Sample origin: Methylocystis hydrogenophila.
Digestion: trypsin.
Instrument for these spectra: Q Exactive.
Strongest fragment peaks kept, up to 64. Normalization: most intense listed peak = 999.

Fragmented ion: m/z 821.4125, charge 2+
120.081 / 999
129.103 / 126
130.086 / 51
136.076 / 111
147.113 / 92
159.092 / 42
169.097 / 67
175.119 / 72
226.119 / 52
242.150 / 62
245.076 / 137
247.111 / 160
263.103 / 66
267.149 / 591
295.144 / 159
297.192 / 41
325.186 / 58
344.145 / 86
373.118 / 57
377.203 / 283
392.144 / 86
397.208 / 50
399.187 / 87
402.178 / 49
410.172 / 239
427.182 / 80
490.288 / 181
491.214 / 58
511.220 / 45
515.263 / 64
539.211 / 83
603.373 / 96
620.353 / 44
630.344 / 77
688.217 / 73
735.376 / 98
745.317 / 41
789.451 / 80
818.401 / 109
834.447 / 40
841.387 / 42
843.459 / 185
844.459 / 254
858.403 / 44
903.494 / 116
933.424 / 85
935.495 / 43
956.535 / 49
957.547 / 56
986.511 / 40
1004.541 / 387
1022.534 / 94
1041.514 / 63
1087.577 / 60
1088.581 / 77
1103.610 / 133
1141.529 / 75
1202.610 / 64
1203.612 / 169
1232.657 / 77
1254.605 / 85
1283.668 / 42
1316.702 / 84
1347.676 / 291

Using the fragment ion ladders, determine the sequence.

The precursor's neutral mass is 1640.810 Da, given m/z 821.4125 and charge 2+.

y series, read from the C-terminus, beginning at water plus a proton (19.018):
y1 147.113: +128.095 = K
y3 377.203: +230.090 = a gap consistent with E + T, or M + V
y4 490.288: +113.085 = L/I
y5 603.373: +113.085 = L/I
y6 789.451: +186.078 = W
y7 903.494: +114.043 = N
y8 1004.541: +101.047 = T
y9 1103.610: +99.069 = V
y10 1232.657: +129.047 = E
y11 1347.676: +115.019 = D
Gap between the last y ion and the whole peptide (MH+): 294.14 = maybe F + F

Start at 1.007 (a proton) and follow the b series from the N-terminus:
b2 295.144: +294.137 = maybe F + F
b3 410.172: +115.028 = D
b4 539.211: +129.039 = E

The steps fix [294.137]DEVTNWLL[230.090]K, where a mass stands for residues that they leave open. L is written for L/I.

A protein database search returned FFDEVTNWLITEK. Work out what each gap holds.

294.137: FF, 294.137 by calculation
230.090: TE, 230.090 by calculation
Total: 1640.809 Da calculated, 1640.810 Da from the precursor.

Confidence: 0.99
Fragment annotation: 120.081 imm F, 267.149 a2, 1004.541 y8, 1347.676 y11, 377.203 y3, 410.172 b3, 490.288 y4, 295.144 b2, 245.076 internal DE, 1103.610 y9, 129.103 y1-H2O, 903.494 y7, 603.373 y5, 147.113 y1, 392.144 internal FDE, 344.145 internal DEV, 539.211 b4, 789.451 y6, 1232.657 y10, 263.103 internal FD, 515.263 internal TNWL, 491.214 internal FDEV, 130.086 y1-NH3, 402.178 internal TNW, 511.220 a4, 159.092 imm W